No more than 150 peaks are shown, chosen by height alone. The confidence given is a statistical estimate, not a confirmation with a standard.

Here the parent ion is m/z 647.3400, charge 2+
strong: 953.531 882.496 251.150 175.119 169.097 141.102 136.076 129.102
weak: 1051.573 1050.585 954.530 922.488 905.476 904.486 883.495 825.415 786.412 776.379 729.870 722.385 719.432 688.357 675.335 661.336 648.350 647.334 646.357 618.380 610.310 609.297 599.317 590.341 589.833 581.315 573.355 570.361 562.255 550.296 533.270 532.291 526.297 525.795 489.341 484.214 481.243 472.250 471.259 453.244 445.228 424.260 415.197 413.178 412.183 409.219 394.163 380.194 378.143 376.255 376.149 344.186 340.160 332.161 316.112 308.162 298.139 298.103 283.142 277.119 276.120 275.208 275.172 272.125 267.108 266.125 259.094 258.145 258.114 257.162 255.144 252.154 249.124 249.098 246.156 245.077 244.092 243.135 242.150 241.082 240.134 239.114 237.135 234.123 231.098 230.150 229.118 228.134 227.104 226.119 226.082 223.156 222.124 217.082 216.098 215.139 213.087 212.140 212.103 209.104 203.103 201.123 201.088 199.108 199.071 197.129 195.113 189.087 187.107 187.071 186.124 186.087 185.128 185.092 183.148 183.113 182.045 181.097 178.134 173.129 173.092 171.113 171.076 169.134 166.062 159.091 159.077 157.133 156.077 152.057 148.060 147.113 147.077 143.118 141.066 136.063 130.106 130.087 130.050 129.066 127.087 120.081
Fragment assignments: 147.113 (y1), 275.208 (y2), 376.255 (y3), 489.341 (y4), 618.380 (y5), 719.432 (y6), 882.496 (y7), 953.531 (y8), 1050.585 (y9), 525.795 (y9 2+), 244.092 (b3), 412.183 (b5), 129.102 (y1-H2O), 130.087 (y1-NH3), 581.315 (y10-H2O 2+), 610.310 (y11-NH3 2+), 226.082 (b3-H2O), 216.098 (a3), 647.334 (precursor 2+), 298.139 (int. EPA), 332.161 (int. PAY), 376.149 (int. YTE-H2O), 394.163 (int. YTE), 445.228 (int. TELT), 562.255 (int. PAYTE), 675.335 (int. PAYTEL), 136.076 (immonium Y), 130.106 (y1-H2O iso1), 526.297 (y9 2+ iso1), 883.495 (y7 iso1), 954.530 (y8 iso1)
First choice: GGEPAYTELTKK (confident, 99%)
Modified residues: none
Chemical formula: C57H92N14O20
Precursor mass error: +3.3 ppm
Cleavages seen: 9 of 11
Neutral mass: 1292.665 Da
Residues whose order the peaks leave open: G1-E3

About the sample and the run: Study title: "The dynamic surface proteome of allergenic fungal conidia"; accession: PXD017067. Sample details: organism: Alternaria alternata; material: resting conidia. Proteins were digested with trypsin. Instrument used: Q Exactive.